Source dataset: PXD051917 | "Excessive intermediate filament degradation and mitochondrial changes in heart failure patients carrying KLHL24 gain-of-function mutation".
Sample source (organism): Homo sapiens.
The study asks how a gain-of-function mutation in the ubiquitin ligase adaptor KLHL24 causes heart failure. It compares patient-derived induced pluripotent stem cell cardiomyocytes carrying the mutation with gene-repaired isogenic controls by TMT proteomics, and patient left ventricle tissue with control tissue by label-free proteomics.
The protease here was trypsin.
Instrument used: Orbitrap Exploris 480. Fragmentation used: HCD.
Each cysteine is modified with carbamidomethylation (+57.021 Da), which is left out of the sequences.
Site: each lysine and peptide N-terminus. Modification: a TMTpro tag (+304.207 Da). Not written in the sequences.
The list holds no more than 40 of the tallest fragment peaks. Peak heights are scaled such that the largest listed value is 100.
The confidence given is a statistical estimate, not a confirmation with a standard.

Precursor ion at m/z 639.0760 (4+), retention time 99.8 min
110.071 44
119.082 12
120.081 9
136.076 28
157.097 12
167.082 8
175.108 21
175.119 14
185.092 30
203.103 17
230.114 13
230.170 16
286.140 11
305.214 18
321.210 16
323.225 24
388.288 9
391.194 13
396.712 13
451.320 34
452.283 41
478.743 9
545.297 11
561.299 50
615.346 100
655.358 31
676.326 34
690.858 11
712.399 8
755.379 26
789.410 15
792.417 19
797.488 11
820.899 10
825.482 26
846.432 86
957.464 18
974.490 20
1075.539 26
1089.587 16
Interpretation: LAEQAERYDEMVESM(ox)K
Confidence: strong, 85%
Molecular formula: C96[13C]14H179N23[15N]4O37S2 | Explained intensity: 13% | Bond coverage: 4 of 15 | Protein match: 14-3-3 protein epsilon (YWHAE, P62258) | Organism: Homo sapiens | Precursor neutral mass: 2552.275 Da | Order not shown by the fragments: L1-D9, V12-M15
Peaks accounted for:
| m/z | ion |
|---|---|
| 136.08 | imm(Y) |
| 305.21 | intact tag |
| 451.32 | y1 |
| 690.86 | b9²⁺ |
| 755.38 | b10²⁺ |
| 820.90 | b11²⁺ |